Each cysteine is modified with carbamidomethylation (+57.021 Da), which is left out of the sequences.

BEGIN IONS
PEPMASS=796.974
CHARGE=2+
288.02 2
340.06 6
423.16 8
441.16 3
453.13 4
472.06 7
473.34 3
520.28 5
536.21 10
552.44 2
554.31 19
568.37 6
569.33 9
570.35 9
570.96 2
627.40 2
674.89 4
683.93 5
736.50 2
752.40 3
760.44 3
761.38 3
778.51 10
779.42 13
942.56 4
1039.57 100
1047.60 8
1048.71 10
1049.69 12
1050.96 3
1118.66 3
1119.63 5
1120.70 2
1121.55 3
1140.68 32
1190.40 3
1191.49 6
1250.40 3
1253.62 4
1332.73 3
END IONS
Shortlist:
1. IILITPPPIYEPAR, probability 99%
Mods: none
Calculated monoisotopic mass: 1591.9338 Da
Source protein: Os01g0214200 protein (Os01g0214200, Q7F6R1)
Location: 115-128
Protein's organism: Oryza sativa
Neutral mass: 1591.933 Da
Residues the ladder does not order: P8-Y10, E11-R14
Fragment matches: b3 at 340.06; y7++ at 423.16; b4 at 453.13; y4 at 472.06; y9++ at 520.28; b5-H2O at 536.21; b5 at 554.31; y10++ at 570.96; y11++ at 627.40; y12++ at 683.93; y8 at 942.56; y9 at 1039.57; b10 at 1121.55; y10 at 1140.68; y11 at 1253.62

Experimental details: Species sampled: Oryza sativa. Conditions of this sample: material: undifferentiated cultured cells; extract: tryptic digest. Proteins were cut into peptides with trypsin. The experiment used LTQ Orbitrap as its mass spectrometer. Expect fragment mass errors of up to 0.5 m/z.